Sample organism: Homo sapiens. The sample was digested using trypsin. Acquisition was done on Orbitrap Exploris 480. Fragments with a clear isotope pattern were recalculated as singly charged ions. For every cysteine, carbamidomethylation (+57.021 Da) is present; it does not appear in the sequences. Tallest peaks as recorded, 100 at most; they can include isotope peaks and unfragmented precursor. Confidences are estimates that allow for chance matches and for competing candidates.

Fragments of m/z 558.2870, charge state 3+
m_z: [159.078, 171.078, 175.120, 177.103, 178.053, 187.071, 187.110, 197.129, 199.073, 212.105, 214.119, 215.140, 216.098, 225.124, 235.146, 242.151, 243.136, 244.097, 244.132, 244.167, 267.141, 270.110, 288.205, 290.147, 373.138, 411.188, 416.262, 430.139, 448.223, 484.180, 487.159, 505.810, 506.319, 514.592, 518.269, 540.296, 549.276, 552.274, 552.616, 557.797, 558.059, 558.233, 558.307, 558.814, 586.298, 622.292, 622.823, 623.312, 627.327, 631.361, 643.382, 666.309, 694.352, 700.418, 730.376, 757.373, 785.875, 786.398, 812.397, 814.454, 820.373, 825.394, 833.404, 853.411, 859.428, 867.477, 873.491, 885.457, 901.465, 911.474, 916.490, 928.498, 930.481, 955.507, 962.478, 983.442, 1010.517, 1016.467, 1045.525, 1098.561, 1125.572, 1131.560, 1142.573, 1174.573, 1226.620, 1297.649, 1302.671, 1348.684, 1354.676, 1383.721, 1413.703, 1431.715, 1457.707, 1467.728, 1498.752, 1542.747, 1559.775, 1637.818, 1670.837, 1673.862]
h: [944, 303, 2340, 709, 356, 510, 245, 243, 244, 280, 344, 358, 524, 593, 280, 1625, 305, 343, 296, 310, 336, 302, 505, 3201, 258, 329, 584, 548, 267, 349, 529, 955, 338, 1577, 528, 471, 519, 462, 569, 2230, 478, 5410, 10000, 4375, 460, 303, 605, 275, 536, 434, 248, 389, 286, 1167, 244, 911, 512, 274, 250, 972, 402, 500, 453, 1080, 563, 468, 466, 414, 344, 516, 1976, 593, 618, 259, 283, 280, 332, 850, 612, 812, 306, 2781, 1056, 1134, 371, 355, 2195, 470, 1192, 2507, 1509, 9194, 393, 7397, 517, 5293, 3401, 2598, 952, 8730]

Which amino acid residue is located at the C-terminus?
Arginine, symbol R.

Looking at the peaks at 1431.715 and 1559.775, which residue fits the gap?
They sit 128.060 apart, and that matches glutamine (Q) (residue mass 128.059).

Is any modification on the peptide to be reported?
Affirmative: deamidation on N11.

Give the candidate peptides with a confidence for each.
{"LQEKEELRELN(deam)DR": 0.98}

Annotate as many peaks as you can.
| m/z | ion |
|---|---|
| 175.120 | y1 |
| 225.124 | b2-NH3 |
| 242.151 | b2 |
| 290.147 | y2 |
| 552.616 | precursor-NH3^3 |
| 757.373 | b6 |
| 916.490 | y7 |
| 1045.525 | y8 |
| 1174.573 | y9 |
| 1302.671 | y10 |
| 1383.721 | b11 |
| 1413.703 | y11-H2O |
| 1431.715 | y11 |
| 1498.752 | b12 |
| 1542.747 | y12-NH3 |
| 1559.775 | y12 |

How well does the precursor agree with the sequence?
We calculate m/z 558.2882, so the error is -2.2 ppm.

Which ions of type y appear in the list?
y1, y2, y7, y8, y9, y10, y11 and y12.